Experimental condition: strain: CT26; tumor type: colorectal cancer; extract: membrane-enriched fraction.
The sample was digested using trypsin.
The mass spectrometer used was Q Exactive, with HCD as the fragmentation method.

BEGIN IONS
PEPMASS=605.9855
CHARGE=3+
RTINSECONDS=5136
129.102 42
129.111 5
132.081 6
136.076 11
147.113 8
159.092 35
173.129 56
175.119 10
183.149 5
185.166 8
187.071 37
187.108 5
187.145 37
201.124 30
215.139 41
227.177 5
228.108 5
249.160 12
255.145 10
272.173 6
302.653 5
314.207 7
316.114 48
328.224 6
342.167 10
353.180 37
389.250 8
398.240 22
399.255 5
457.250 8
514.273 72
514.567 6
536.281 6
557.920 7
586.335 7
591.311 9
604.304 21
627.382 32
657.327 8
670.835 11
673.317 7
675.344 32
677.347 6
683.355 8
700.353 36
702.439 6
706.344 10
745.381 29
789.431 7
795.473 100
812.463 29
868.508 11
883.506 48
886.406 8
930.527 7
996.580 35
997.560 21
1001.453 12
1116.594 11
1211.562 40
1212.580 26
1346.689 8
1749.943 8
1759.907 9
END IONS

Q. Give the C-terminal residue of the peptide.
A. Arginine, symbol R.

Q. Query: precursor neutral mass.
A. The calculation (m/z − 1.00728) × 3 returns 1814.935 Da.

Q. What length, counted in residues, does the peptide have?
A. It has 16 residues.

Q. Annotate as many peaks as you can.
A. 175.12 (y(1)), 272.17 (y(2)), 457.25 (y(4)), 514.27 (y(5)), 700.35 (y(6)), 886.41 (y(8)), 1001.45 (y(9)), 1211.56 (y(11)), 201.12 (b(2)), 314.21 (b(3)), 930.53 (b(8)), 1116.59 (b(10)), 255.15 (y(2)-17), 342.17 (y(6)-17^2), 399.26 (b(7)-18^2), 173.13 (a(2)), 136.08 (imm. Y), 159.09 (imm. W)

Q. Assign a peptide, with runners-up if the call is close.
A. SLIYKPLDGEWGANPR, high, 99%